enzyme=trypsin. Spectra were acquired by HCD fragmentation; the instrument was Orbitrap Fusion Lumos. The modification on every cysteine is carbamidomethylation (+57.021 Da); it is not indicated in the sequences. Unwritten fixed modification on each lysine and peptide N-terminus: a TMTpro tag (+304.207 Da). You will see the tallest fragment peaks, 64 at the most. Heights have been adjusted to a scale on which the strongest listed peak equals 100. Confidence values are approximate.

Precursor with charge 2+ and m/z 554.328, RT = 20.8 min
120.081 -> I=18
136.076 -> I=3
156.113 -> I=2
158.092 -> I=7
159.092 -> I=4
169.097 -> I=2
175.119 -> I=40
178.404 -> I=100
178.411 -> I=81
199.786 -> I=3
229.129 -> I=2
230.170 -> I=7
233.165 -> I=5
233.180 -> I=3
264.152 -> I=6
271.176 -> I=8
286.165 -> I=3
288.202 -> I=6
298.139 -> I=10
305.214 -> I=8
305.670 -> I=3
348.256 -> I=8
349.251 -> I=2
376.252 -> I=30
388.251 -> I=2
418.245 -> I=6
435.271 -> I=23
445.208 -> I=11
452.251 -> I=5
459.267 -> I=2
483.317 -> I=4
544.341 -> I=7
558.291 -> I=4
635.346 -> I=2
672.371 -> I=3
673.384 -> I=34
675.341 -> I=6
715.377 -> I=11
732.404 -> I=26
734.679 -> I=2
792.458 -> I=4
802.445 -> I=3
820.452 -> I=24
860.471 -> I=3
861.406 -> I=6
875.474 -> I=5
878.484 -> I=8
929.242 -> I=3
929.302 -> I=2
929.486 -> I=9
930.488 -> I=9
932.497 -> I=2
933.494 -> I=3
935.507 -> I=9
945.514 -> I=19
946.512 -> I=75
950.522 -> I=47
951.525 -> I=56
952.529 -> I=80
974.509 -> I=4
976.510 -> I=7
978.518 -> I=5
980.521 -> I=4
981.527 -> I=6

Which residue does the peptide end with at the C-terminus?
R, that is, arginine.

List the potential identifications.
{"APAEFIR": "high, 99%"}

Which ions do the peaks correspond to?
175.119 is y1 +R; 288.202 is y2 +I; 435.271 is y3 +F; 635.346 is y5 +AE; 732.404 is y6 +P; 376.252 is b1 +A; 544.341 is b3 +PA; 673.384 is b4 +E; 820.452 is b5 +F; 158.092 is y1-NH3; 271.176 is y2-NH3; 418.245 is y3-NH3; 715.377 is y6-NH3; 802.445 is b5-H2O; 348.256 is a1; 792.458 is a5; 298.139 is int. PAE; 445.208 is int. PAEF; 558.291 is int. PAEFI; 120.081 is imm(F); 305.214 is tag ion

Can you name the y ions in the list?
y1, y2, y3, y5 and y6.

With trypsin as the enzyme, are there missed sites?
None were missed.